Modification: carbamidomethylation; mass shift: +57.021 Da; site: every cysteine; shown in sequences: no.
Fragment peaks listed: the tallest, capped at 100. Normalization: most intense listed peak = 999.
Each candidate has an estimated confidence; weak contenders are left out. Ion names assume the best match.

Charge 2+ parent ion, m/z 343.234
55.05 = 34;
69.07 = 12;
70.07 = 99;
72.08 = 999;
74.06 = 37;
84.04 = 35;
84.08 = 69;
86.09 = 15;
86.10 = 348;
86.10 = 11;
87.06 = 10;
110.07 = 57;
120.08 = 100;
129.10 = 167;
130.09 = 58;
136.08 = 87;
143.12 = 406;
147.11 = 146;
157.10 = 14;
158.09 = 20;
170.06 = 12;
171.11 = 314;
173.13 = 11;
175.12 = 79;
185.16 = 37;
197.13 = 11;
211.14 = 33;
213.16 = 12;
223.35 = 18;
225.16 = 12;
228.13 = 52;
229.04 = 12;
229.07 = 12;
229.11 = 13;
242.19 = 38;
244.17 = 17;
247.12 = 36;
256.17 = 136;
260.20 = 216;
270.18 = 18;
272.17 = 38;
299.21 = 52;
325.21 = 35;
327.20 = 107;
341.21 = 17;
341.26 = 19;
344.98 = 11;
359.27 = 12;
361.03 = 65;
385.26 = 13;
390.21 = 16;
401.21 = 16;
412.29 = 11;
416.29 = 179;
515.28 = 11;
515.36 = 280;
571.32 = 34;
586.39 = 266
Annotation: 147.11 [y1], 260.20 [y2], 359.27 [y3], 416.29 [y4], 515.36 [y5], 171.11 [b2], 270.18 [b3], 327.20 [b4], 129.10 [y1-H2O], 130.09 [y1-NH3], 341.26 [y3-H2O], 143.12 [a2], 242.19 [a3], 299.21 [a4], 157.10 [VG internal], 185.16 [VL-CO internal], 213.16 [VL internal], 256.17 [VVG internal], 72.08 [imm V], 84.08 [imm K-NH3], 86.10 [imm L/I]
Interpretation: AVVGVLK (confident, 98%)
Chemical formula: C32H60N8O8; Residues whose order the peaks leave open: A1-V2

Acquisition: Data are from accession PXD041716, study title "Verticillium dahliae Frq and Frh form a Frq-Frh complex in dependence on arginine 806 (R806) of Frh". Taxonomy: Verticillium dahliae JR2. The sample: strain: JR2; material: mycelium; medium: simulated xylem medium; time: 2 days; extract: GFP pull-down eluate. Cleaved with trypsin. Measurements were performed with Q Exactive HF as the instrument. These are deconvoluted peaks, so an ion of higher charge, the precursor included, can appear at its 1+ m/z.